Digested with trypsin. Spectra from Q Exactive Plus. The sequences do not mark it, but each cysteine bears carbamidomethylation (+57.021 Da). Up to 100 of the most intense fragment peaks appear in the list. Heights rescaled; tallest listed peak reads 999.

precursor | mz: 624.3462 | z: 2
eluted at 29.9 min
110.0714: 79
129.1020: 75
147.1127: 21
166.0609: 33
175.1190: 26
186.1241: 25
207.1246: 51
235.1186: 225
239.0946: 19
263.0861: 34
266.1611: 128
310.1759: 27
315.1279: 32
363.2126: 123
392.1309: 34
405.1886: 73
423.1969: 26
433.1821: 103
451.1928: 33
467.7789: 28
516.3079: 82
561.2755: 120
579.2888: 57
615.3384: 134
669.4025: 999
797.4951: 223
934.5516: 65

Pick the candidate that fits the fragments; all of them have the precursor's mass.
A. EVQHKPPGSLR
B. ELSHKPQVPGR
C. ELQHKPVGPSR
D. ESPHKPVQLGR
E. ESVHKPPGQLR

D. Looking at matched b and y ions, we get 1 for A, 1 for B, 1 for C, 8 for D and 2 for E.

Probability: 0.99
Fragment matches: y1 at 175.1190, y6 at 669.4025, y7 at 797.4951, y8 at 934.5516, y8²⁺ at 467.7789, y9²⁺ at 516.3079, b4 at 451.1928, b5 at 579.2888, b4-H2O at 433.1821, b5-H2O at 561.2755, a4 at 423.1969, parent-H2O²⁺ at 615.3384, int PH-CO at 207.1246, int PH at 235.1186, int HK at 266.1611, int PHK at 363.2126, immonium H at 110.0714